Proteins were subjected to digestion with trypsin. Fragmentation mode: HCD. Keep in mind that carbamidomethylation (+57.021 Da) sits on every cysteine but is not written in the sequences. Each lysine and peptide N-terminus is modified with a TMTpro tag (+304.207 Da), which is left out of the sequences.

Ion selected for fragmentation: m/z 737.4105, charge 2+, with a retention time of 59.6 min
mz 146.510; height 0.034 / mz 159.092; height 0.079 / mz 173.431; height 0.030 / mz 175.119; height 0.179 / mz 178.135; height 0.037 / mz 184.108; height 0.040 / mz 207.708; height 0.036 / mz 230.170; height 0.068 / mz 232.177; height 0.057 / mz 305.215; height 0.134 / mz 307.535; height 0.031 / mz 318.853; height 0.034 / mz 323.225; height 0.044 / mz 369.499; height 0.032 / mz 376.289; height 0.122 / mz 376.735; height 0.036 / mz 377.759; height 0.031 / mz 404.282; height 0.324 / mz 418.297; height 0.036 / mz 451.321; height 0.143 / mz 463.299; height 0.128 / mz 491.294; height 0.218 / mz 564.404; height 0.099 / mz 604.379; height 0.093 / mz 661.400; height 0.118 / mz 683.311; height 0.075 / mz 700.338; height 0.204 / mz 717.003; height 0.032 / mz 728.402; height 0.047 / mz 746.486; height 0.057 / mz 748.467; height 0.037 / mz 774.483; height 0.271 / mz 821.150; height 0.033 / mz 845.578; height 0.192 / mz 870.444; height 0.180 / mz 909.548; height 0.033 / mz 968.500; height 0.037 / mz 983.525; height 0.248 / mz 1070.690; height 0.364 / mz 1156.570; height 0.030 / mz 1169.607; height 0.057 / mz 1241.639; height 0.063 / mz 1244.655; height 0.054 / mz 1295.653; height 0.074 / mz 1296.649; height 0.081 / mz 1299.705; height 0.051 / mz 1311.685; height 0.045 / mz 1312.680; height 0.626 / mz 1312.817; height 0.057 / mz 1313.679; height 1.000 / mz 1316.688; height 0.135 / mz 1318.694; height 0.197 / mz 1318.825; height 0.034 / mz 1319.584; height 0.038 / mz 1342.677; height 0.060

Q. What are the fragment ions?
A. 175.119 [y1], 700.338 [y6], 870.444 [y8], 983.525 [y9], 491.294 [b1], 604.379 [b2], 661.400 [b3], 774.483 [b4], 1299.705 [b9], 683.311 [y6-NH3], 463.299 [a1], 746.486 [a4], 728.402 [p-H2O^2+], 159.092 [immonium W], 305.215 [whole tag]

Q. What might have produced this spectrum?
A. WLGLPNNAER (very strong, 99%)

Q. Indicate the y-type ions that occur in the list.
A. y1, y6, y8 and y9.

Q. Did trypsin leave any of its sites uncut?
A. None were missed.

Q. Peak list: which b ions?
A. b1, b2, b3, b4 and b9.

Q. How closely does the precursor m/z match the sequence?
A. Expected m/z 737.4103; deviation +0.3 ppm.